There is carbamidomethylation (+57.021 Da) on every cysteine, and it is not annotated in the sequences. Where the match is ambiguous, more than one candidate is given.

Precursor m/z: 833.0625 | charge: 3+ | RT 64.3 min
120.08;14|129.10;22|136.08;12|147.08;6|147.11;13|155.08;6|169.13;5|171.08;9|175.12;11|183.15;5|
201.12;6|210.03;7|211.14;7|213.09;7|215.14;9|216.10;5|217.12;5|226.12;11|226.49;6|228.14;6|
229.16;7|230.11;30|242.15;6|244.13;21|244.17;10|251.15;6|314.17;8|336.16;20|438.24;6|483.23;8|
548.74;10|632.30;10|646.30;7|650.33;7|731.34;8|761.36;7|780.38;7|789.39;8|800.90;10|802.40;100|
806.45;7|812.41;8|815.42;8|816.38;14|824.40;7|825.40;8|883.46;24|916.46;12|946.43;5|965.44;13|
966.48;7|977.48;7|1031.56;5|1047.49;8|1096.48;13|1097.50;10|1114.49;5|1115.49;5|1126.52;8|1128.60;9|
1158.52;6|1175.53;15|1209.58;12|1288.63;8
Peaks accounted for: 129.10 = y1-H2O; 147.11 = y1; 230.11 = internal GAT; 242.15 = internal IGA; 244.13 = y2-NH3; 483.23 = b9²⁺; 548.74 = b10²⁺; 632.30 = y6; 650.33 = b6; 824.40 = b16-H2O²⁺; 946.43 = y9; 965.44 = b9; 1047.49 = y10; 1096.48 = b10; 1158.52 = y12-NH3; 1175.53 = y12; 1209.58 = b11; 1288.63 = y13
What it could be:
- GHLDNISNNMLIGATNAENGEANK | fairly high, 90%
Modified residues: none
Elemental formula: C101H165N33O39S
Theoretical neutral mass: 2496.1663 Da
Precursor error: -0.3 ppm
Intensity explained: 31%
Cleavages seen: 9 of 23
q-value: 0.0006
Neutral mass: 2496.166 Da
Residues whose order the peaks leave open: G1-I6, S7-N9, G13-A14, N16-E18, N19-N23

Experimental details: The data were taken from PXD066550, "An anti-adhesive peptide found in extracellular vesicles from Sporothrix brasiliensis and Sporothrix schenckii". Species sampled: Sporothrix sp. The peptides result from digestion with trypsin. The mass spectrometer used was Orbitrap Exploris 480, with HCD as the fragmentation method.